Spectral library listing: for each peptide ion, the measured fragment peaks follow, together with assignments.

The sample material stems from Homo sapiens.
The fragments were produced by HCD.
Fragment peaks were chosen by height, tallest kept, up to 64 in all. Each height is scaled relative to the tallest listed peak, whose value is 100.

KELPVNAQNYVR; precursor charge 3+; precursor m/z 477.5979
116.072 (4)  129.103 (14)  136.077 (12)(imm Y)
141.067 (5)  158.093 (13)(y1-NH3)  169.134 (18)(int(PV-CO))
175.120 (47)(y1)  181.134 (9)  183.150 (4)
186.088 (8)(int(NA))  197.130 (11)(int(PV))  197.166 (6)
200.104 (7)(int(AQ))  232.141 (7)  235.145 (4)
240.135 (15)(b2-H2O)  250.120 (7)(int(NY-CO))  257.162 (7)(y2-NH3)
258.146 (13)(b2)  274.188 (23)(y2)  278.115 (5)(int(NY))
311.173 (16)(int(PVN))  314.147 (5)(int(NAQ))  331.176 (7)
331.673 (5)  336.192 (4)  337.189 (4)
353.220 (29)(b3-H2O)  355.199 (10)  371.231 (53)(b3)
377.182 (4)(int(NYV))  382.210 (14)(int(PVNA))  420.228 (4)(y3-NH3)
437.253 (30)(y3)  443.192 (5)  450.275 (15)(b4-H2O)
451.272 (5)  454.270 (5)  459.813 (5)
468.285 (44)(b4)  493.242 (6)  517.261 (7)
533.275 (4)  534.270 (25)(y4-NH3)  539.358 (4)(a5)
549.344 (6)(b5-H2O)  551.296 (100)(y4)  567.353 (37)(b5)
645.298 (5)  646.369 (6)  661.342 (7)
662.330 (28)(y5-NH3)  664.369 (12)(b6-NH3)  679.355 (39)(y5)
681.396 (26)(b6)  690.323 (5)  733.364 (6)(y6-NH3)
750.392 (26)(y6)  752.430 (11)(b7)  760.375 (6)
813.353 (5)  830.385 (7)  847.411 (6)(y7-NH3)
864.435 (17)(y7)
Confidence in the match: 0.99

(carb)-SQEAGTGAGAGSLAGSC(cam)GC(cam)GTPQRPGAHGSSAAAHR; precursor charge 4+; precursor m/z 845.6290
101.071 (46)(imm Q)  105.066 (13)  110.071 (14)(imm H)
113.035 (11)  129.066 (15)(int(AG))  129.102 (30)
133.043 (10)(imm C(cam))  170.092 (9)  175.119 (61)(y1)
181.061 (10)  186.087 (10)(int(GAG))  198.087 (49)(int(GTG-H2O))
199.072 (9)  212.103 (10)(int(AGT-H2O))  216.098 (53)(int(GTG))
230.113 (12)(int(AGT))  240.134 (11)  241.094 (67)(b2-H2O)
258.108 (25)(int(QE))  259.104 (25)(b2)  269.124 (9)
328.113 (11)  329.146 (14)(int(QEA))  345.140 (41)
371.118 (10)(b3-NH3)  388.146 (77)(b3)  397.183 (14)
416.177 (17)  439.230 (11)  459.183 (23)(b4)
516.203 (12)(b5)  586.822 (15)  599.378 (9)
656.261 (13)(b7-H2O)  727.317 (12)  750.382 (79)(y15++)
750.678 (9)(y23+++)  756.372 (18)(y8)  800.907 (9)(y16++)
801.409 (13)(y16++ M+1)  802.451 (15)  828.417 (11)
829.417 (35)(y17++)  836.388 (9)(y26+++)  837.372 (11)
847.442 (80)  880.415 (12)  909.430 (18)(y18++)
937.941 (42)(y19++)  1017.958 (23)(y20++)  1061.471 (24)(y21++)
1079.512 (14)  1081.482 (16)(y22-NH3++)  1089.985 (100)(y22++)
1116.993 (12)(y23-NH3++)  1118.541 (15)(y12)  1125.501 (57)(y23++)
1126.004 (88)(y23++ M+1)  1127.490 (10)  1182.052 (18)(y24++)
1225.568 (15)(y25++)  1245.569 (9)(y26-NH3++)  1254.077 (25)(y26++)
1318.104 (14)(y28++)
Confidence in the match: 0.99

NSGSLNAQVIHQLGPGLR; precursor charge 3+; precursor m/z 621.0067
102.056 (25)  115.051 (15)  129.066 (15)
136.076 (12)  141.102 (23)  145.061 (34)(int(SG))
157.061 (24)  169.097 (47)  173.056 (83)
173.129 (12)  174.088 (62)(a2)  185.128 (14)
202.083 (74)(b2)  224.276 (7)  232.093 (6)(int(SGS))
240.135 (58)(int(GSL-H2O))  242.078 (10)(b3-NH3)  258.145 (11)(int(GSL))
259.104 (10)(b3)  286.140 (12)  301.114 (6)
311.172 (23)  314.146 (6)(int(NAQ))  328.125 (12)(b4-H2O)
346.136 (12)(b4)  354.177 (6)  437.743 (6)
439.254 (15)(y8++)  499.300 (22)(y5)  504.282 (12)
522.267 (13)  526.559 (13)  585.295 (42)
600.849 (11)(y11-NH3++)  609.360 (11)(y11++)  611.806 (12)
612.383 (16)(y6)  644.879 (50)(y12++)  652.786 (13)
676.787 (10)  693.386 (15)(y13-NH3++)  700.367 (8)
701.900 (79)(y13++)  715.364 (29)  724.812 (26)
740.440 (21)(y7)  740.812 (18)  758.444 (31)(y14++)
758.944 (33)(y14++ M+1)  786.398 (10)  789.335 (100)
801.957 (26)(y15++)  821.959 (12)(y16-NH3++)  830.469 (75)(y16++)
869.970 (13)  873.431 (14)  873.987 (20)(y17++)
877.500 (30)(y8)  878.978 (35)  930.453 (34)
990.584 (24)(y9)  1001.490 (25)  1072.529 (29)
1089.650 (14)(y10)
Confidence in the match: 0.99